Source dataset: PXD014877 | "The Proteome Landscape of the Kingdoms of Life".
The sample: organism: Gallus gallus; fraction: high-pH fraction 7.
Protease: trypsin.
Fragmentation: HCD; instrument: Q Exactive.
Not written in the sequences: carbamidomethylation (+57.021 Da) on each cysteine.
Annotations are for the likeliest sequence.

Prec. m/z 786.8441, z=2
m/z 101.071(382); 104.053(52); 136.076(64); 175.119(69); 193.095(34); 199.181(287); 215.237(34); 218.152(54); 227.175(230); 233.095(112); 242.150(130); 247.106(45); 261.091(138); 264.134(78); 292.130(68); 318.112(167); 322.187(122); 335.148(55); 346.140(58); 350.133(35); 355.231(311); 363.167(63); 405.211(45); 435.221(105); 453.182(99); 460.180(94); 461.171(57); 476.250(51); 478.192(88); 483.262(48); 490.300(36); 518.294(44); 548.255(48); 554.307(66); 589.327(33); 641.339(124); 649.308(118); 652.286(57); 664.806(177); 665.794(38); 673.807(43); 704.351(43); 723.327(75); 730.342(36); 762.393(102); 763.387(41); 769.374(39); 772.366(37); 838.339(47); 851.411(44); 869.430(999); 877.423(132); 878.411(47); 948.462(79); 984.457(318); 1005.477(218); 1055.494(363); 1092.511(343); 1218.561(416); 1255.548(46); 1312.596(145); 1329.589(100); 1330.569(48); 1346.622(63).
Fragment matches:
y1	175.12
y2	335.15
y4	548.26
y5	649.31
y6	762.39
y7	877.42
y8	948.46
y9	1005.48
y10	1092.51
y12	1312.60
b2	261.09
b3	318.11
a2	233.10
int EGY	350.13
M immonium	104.05
Y immonium	136.08
Peptide: MEGYSGADITNVCR [0.99]
PTMs: only the fixed ones | Chemical formula: C63H101N19O24S2 | Bonds covered: 11 of 13 | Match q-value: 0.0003 | Precursor neutral mass: 1571.674 Da | Order not shown by the fragments: M1-E2, N11-V12